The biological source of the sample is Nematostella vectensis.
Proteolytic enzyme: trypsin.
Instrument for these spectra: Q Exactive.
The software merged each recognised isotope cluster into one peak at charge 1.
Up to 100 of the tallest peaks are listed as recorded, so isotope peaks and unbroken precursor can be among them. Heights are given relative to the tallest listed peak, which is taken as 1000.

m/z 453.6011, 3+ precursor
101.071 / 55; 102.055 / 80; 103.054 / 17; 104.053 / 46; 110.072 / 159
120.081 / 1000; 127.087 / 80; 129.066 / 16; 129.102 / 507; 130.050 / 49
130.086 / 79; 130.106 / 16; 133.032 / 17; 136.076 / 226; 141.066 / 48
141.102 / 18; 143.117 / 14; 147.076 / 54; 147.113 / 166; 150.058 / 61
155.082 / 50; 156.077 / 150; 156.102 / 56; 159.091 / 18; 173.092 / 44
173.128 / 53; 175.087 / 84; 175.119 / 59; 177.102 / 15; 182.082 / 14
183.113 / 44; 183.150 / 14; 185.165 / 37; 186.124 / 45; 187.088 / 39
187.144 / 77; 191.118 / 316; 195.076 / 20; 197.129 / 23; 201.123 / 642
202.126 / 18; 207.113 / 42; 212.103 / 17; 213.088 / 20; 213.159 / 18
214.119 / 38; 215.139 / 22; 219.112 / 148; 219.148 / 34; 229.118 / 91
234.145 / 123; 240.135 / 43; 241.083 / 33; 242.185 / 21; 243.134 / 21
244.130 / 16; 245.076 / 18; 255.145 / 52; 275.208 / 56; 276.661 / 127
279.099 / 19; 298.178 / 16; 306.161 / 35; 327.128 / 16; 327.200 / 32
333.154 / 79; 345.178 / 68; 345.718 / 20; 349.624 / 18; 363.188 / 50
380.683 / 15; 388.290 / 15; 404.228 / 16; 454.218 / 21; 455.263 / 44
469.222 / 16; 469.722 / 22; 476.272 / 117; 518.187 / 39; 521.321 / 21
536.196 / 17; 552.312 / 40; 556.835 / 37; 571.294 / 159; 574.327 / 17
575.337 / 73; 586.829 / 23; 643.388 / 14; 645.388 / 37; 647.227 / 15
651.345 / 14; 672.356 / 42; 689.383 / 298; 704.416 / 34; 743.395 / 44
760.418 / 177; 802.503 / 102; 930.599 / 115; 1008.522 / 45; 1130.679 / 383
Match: DIAEKTEALIKK (98%)
PTMs: none
Mass error: -0.2 ppm
Matched intensity: 30%
Bonds covered: 6 of 11
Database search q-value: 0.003
Taxon: Nematostella vectensis
Precursor neutral mass: 1357.781 Da
Order not shown by the fragments: D1-I2, A3-E4, T6-L9
Annotation: 102.055: imm E, 129.102: y1-H2O, 130.086: y1-NH3, 130.106: y1-H2O M+1, 147.113: y1, 201.123: a2, 202.126: a2 M+1, 229.118: b2, 275.208: y2, 388.290: y3, 521.321: y9-H2O^2, 556.835: y10-H2O^2, 802.503: y7, 930.599: y8, 1130.679: y10